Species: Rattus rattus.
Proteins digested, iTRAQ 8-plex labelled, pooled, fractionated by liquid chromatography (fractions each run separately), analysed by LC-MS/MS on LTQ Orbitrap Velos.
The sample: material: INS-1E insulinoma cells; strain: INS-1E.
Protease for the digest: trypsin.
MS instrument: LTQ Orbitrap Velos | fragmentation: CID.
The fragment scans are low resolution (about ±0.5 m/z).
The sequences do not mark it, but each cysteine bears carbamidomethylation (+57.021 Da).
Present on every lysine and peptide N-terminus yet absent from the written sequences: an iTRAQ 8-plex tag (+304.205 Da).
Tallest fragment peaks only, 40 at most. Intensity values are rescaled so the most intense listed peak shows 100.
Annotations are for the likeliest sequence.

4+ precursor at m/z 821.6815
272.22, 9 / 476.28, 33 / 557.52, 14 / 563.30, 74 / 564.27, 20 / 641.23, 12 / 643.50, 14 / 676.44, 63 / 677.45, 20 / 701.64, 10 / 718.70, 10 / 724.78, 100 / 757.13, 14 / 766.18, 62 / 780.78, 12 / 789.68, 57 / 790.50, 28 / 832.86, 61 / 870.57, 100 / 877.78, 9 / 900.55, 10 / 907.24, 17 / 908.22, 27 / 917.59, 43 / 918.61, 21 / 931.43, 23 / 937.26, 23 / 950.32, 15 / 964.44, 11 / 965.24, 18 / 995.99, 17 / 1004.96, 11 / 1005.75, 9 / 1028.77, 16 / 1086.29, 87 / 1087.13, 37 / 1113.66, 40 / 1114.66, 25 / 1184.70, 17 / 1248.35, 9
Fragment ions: {"y2": 272.22, "y4": 476.28, "y10(2+)": 557.52, "y5": 563.30, "y5 13C": 564.27, "b14(3+)": 643.50, "y6": 676.44, "y6 13C": 677.45, "b9(2+)": 701.64, "b16(3+)": 724.78, "b17(3+) or b10-H2O(2+)": 757.13, "b10(2+)": 766.18, "y7 or b18(3+)": 789.68, "b19(3+)": 832.86, "b20(3+)": 870.57, "y16(2+)": 877.78, "y8-NH3": 900.55, "b13(2+)": 907.24, "b21(3+)": 908.22, "y8": 917.59, "y8 13C": 918.61, "b14(2+)": 964.44, "b24(3+)": 1004.96, "b15(2+)": 1028.77, "b16(2+)": 1086.29, "y10": 1113.66, "y10 13C": 1114.66, "b19(2+)": 1248.35}
Putative peptide: LYVELHRGEEPGQDQDPVQLLSGFPR
Confidence: 0.99
Other candidates: n/a
Mods: only the fixed ones | Elemental formula: C139[13C]7H227N40[15N]O45 | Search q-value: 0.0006 | Protein match: UBX domain-containing protein 1 (Ubxn1, Q499N6) | Location: 241-266 | Neutral mass: 3282.697 Da